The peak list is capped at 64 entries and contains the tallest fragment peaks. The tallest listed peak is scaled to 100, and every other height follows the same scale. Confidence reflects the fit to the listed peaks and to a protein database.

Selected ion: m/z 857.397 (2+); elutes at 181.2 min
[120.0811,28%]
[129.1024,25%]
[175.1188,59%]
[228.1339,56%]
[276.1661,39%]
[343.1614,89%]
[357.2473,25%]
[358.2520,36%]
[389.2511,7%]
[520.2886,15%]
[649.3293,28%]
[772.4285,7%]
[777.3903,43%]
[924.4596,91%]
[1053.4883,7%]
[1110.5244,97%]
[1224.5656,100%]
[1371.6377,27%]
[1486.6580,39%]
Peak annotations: 120.0811 (Imm-F) | 175.1188 (y1) | 228.1339 (b2) | 276.1661 (y2) | 343.1614 (b3) | 389.2511 (y3) | 520.2886 (y4) | 649.3293 (y5) | 777.3903 (y6) | 924.4596 (y7) | 1110.5244 (y9) | 1224.5656 (y10) | 1371.6377 (y11) | 1486.6580 (y12)
Call: LNDFNGEFQEMITR [firm]
Molecular formula: C74H112N20O25S | Calculated monoisotopic mass: 1712.7828 Da | Matched intensity: 88% | Bonds covered: 11 of 13 | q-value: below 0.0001 | Precursor neutral mass: 1712.779 Da

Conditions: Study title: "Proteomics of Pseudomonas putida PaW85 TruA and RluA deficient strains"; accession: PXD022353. Organism of origin: Pseudomonas putida KT2440. Sample conditions: strain: PaW85 (KT2440 isogenic); material: whole cells; genotype: rluA deletion; medium: M9 glucose + casamino acids; time: mid-log phase. The peptides come from proteins digested with trypsin. The data come from LTQ Orbitrap XL.